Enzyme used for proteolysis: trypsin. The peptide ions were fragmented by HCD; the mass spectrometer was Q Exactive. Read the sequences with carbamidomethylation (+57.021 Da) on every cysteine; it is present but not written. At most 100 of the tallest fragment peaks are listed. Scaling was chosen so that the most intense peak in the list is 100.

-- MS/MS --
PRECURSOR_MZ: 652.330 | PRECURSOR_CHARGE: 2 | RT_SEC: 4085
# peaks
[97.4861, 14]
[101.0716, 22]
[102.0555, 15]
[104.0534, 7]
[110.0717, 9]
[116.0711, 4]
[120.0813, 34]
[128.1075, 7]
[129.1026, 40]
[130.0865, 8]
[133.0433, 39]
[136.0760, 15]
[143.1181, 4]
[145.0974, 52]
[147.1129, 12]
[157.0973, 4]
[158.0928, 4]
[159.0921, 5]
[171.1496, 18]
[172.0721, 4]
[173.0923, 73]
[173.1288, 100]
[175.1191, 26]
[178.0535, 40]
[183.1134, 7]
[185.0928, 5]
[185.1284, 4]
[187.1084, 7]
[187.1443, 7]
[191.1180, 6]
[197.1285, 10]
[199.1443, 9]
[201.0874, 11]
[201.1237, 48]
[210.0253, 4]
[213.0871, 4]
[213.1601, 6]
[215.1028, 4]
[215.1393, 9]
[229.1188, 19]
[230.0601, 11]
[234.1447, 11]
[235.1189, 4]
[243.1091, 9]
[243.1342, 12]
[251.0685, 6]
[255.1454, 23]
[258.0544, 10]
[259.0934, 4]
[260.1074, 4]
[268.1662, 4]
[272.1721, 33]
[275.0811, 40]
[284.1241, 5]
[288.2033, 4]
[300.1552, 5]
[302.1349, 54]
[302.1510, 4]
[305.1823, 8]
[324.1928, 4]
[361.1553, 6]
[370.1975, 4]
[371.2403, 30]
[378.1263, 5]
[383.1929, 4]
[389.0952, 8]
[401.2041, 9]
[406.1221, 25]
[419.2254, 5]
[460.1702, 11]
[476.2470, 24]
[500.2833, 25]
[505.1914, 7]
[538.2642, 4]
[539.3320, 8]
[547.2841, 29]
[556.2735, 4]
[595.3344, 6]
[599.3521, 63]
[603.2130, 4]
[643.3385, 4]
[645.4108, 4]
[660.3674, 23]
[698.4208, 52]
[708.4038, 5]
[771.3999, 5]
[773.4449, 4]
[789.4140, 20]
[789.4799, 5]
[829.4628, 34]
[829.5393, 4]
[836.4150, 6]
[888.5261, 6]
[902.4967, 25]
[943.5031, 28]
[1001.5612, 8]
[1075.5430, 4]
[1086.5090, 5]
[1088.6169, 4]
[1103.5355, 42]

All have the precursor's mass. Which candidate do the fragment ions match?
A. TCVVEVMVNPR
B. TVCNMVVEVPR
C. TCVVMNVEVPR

Option B, TVCNMVVEVPR. b and y ions that find a matching peak: 4 for A, 11 for B and 7 for C.

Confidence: 0.99
Marked peaks:
175.1191	y1+
272.1721	y2+
371.2403	y3+
500.2833	y4+
599.3521	y5+
698.4208	y6+
829.4628	y7+
943.5031	y8+
1103.5355	y9+
201.1237	b2+
361.1553	b3+
158.0928	y1-NH3+
255.1454	y2-NH3+
1086.5090	y9-NH3+
183.1134	b2-H2O+
173.1288	a2+
406.1221	internal-CNM
505.1914	internal-VCNM
102.0555	imm(E)
104.0534	imm(M)
133.0433	imm(C(cam))